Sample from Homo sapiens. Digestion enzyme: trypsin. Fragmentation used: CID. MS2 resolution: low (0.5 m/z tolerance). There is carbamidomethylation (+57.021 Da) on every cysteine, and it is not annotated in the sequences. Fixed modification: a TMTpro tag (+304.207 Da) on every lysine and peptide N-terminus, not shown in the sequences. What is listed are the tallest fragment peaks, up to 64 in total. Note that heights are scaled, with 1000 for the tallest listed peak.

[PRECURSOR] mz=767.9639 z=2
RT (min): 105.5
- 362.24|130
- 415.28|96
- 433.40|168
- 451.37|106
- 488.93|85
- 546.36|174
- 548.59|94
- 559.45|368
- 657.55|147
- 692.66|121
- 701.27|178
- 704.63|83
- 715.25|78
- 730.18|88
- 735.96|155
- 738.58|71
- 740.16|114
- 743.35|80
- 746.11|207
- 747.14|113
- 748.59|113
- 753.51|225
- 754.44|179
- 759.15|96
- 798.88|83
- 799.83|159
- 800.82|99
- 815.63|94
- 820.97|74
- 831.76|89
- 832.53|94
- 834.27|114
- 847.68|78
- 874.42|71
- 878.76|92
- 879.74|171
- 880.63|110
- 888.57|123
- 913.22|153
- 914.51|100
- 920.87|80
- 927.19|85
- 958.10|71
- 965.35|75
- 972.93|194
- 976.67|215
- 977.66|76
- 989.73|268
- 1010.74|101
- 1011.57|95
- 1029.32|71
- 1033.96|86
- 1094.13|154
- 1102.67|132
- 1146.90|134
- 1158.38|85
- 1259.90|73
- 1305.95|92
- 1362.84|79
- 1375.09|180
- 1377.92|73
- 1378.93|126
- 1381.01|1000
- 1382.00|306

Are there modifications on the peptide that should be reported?
No, nothing to report.

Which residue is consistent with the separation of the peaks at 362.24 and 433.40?
The observed gap, 71.16, agrees with the residue mass of alanine (A), 71.04.

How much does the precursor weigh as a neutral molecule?
The m/z less the proton mass (1.00728), all multiplied by 2, is 1533.913 Da.

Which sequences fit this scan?
GALTTVEGLITR
Conf.: 0.99

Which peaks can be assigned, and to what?
362.24 [b1], 415.28 [b2-18], 433.40 [b2], 546.36 [b3], 559.45 [y5], 748.59 [b5], 759.15 [parent-18^2+], 847.68 [b6], 888.57 [y8], 976.67 [b7], 977.66 [b7 isotope], 989.73 [y9], 1102.67 [y10], 1146.90 [b9], 1259.90 [b10]

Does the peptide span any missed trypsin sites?
None were missed.

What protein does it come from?
Zinc finger protein ZPR1 (ZPR1, O75312), residues 141 to 152.

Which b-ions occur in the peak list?
b1, b2, b3, b5, b6, b7, b9 and b10.